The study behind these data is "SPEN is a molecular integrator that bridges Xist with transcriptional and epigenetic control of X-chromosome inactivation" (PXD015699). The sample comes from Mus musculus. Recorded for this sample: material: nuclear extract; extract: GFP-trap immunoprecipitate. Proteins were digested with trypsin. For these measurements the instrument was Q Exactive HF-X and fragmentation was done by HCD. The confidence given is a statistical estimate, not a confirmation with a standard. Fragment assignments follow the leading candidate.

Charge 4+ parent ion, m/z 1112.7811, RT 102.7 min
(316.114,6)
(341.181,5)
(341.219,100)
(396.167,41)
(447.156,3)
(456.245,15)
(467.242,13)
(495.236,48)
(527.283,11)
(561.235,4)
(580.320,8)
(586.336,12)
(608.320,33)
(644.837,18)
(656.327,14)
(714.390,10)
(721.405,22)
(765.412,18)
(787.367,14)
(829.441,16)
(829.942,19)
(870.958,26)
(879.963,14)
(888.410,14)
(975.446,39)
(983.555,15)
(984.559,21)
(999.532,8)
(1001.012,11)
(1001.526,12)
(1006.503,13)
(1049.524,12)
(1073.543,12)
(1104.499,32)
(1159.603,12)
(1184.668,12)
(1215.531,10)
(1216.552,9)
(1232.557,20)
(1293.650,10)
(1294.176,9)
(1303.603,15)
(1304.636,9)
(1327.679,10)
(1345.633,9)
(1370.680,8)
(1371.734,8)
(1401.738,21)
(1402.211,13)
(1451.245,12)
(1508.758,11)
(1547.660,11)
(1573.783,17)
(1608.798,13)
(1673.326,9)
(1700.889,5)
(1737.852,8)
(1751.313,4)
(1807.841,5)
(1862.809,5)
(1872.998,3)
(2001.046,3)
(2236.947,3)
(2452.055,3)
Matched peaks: 341.219 y3, 456.245 y4, 527.283 y5, 656.327 y6, 787.367 y7, 888.410 y8, 975.446 y9, 1104.499 y10, 1232.557 y11, 1303.603 y12, 1547.660 y14, 1862.809 y17, 396.167 b3, 495.236 b4, 608.320 b5, 721.405 b6, 580.320 b10++, 644.837 b11++, 1401.738 b12, 765.412 b13++, 829.441 b14++, 879.963 b15++, 2001.046 b17, 1293.650 b22++, 1451.245 b25++, 1508.758 b26++, 1608.798 b28++, 1215.531 y11-NH3, 870.958 b15-H2O++, 1049.524 b18-NH3++, 467.242 a4, 316.114 int(DEA), 341.181 int(DPK), 447.156 int(MEAD), 829.942 b14++ iso1
First choice: (-17.03)-QFHVLLSTIHELQQTLENDDKLSEVDEAQESTMEADPKP - 0.99
Modifications: cyclisation to pyroglutamate on the N-terminus | Calculated monoisotopic mass: 4447.1013 Da | Mass error: -1.4 ppm | Bonds covered: 24 of 38 | Residues whose order the peaks leave open: Q1-H3, S7-H10, L16-E17, N18-L22, S23-V25, P37-P39